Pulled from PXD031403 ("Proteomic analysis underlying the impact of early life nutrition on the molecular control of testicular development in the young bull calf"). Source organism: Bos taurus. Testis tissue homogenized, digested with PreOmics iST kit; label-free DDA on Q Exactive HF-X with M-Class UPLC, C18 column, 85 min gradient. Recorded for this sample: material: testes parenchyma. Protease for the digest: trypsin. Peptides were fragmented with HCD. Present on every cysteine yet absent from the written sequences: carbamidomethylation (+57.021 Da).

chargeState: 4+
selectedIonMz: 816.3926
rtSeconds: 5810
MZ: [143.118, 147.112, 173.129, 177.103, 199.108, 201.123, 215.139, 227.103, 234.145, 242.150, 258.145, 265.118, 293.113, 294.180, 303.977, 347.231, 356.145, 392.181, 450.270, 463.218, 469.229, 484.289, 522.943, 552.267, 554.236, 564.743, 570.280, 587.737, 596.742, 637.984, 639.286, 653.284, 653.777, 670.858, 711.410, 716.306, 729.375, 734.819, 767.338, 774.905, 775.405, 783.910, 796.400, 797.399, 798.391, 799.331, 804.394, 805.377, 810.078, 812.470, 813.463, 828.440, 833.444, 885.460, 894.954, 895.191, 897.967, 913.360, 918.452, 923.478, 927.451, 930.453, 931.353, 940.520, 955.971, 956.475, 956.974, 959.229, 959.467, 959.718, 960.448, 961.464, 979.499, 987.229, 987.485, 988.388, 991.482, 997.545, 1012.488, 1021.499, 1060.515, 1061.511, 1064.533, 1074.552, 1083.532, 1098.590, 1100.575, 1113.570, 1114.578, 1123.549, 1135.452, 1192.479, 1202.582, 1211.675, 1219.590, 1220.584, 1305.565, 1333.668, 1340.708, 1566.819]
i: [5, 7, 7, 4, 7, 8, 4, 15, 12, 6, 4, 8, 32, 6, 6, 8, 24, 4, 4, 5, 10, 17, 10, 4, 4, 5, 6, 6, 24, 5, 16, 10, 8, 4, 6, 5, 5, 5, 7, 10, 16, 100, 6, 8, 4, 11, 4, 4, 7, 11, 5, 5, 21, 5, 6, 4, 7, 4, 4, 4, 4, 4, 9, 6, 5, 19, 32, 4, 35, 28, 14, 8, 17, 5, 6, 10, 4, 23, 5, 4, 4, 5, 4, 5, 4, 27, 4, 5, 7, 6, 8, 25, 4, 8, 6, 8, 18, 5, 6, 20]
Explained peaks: y1 147.11, LS-28 internal 173.13, PE-28 internal 199.11, LS internal 201.12, TI internal 215.14, PE internal 227.10, y2 234.15, YE-28 internal 265.12, YE internal 293.11, y3 347.23, PEE internal 356.15, YEV internal 392.18, GIYE internal 463.22, PEEL internal 469.23, y4 484.29, y14^3 522.94, PEELT internal 570.28, b11-18^2 587.74, b11^2 596.74, b12^2 653.28, y12^2 670.86, y6 711.41, b13^2 734.82, y14-18^2 774.91, y14-17^2 775.41, y14^2 783.91, b14^2 799.33, y7 812.47, y15^2 833.44, y16^2 897.97, b8-18 913.36, y8 940.52, y17^2 979.50, b9 988.39, y9 997.55, y10 1098.59, b10 1135.45, b11 1192.48, y11 1211.68, b12 1305.57, y24-17^2 1333.67, y12 1340.71, y14 1566.82
Ranking:
- M[+15.9949]GEDMHTIGFGIYEVPEELTGQTNIHLSK, 60%
- MGEDM[+15.9949]HTIGFGIYEVPEELTGQTNIHLSK, 35%
Localization is not certain.
Species: Bos taurus
Likely co-fragmented peptide: KEDVGTVVGIDLGTTYSCVGVFK (3+, m/z 815.42): b2 258.15, y2 294.18, y4 450.27, b7 729.38, y7 796.40, y8 959.47, y9 1060.52